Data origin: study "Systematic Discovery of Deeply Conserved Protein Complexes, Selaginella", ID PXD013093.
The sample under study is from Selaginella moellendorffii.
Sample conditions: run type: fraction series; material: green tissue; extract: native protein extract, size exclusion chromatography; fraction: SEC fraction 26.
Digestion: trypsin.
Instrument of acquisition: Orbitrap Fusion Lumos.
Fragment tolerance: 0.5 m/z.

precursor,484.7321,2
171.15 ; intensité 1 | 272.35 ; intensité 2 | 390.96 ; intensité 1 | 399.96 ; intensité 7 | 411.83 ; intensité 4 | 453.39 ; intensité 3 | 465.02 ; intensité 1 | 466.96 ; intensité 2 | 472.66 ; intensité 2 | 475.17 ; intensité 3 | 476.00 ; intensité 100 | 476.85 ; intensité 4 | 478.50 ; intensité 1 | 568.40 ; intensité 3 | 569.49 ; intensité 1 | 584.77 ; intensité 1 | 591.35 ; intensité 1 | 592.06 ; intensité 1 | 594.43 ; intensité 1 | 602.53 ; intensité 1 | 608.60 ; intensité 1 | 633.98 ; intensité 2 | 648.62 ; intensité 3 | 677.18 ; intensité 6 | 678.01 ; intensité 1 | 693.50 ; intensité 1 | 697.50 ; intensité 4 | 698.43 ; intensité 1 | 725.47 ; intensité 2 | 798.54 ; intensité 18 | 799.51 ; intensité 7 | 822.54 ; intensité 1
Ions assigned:
  568.40 y4
  697.50 y5
  798.54 y6
  399.96 y6(2+)
  476.00 precursor-18(2+)
  569.49 y4 13C
  698.43 y5 13C
  799.51 y6 13C
Plausible peptides:
* GLTEYEEK, firm
Mods: none | Chemical formula: C42H65N9O17 | Calculated monoisotopic mass: 967.4498 Da | Observed mass: 967.450 Da | Order not shown by the fragments: G1-L2, Y5-K8